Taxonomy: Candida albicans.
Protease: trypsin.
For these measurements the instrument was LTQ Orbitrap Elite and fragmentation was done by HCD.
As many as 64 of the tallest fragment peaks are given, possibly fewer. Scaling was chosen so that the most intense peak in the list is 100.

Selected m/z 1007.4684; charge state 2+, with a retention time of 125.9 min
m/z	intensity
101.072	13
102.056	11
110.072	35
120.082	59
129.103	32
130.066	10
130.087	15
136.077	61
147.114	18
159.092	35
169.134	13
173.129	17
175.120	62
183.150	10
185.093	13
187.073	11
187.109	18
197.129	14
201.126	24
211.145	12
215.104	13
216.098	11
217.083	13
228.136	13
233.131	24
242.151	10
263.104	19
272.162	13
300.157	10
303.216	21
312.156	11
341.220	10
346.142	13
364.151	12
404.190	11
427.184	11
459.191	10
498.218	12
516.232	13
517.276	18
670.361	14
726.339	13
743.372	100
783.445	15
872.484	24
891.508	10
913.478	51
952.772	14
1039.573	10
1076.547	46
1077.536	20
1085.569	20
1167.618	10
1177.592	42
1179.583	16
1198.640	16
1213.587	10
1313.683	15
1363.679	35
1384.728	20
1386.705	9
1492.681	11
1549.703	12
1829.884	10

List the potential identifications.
{"FDTTGEWTYGLPELNDR": "99%"}

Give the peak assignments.
175.120 (y1); 404.190 (y3); 517.276 (y4); 743.372 (y6); 913.478 (y8); 1076.547 (y9); 1177.592 (y10); 1363.679 (y11); 263.104 (b2); 364.151 (b3); 726.339 (y6-NH3); 346.142 (b3-H2O); 183.150 (int(LP-CO)); 187.073 (int(GE)); 211.145 (int(LP)); 217.083 (int(DT)); 228.136 (int(LN)); 102.056 (Imm-E); 120.082 (Imm-F); 136.077 (Imm-Y); 159.092 (Imm-W)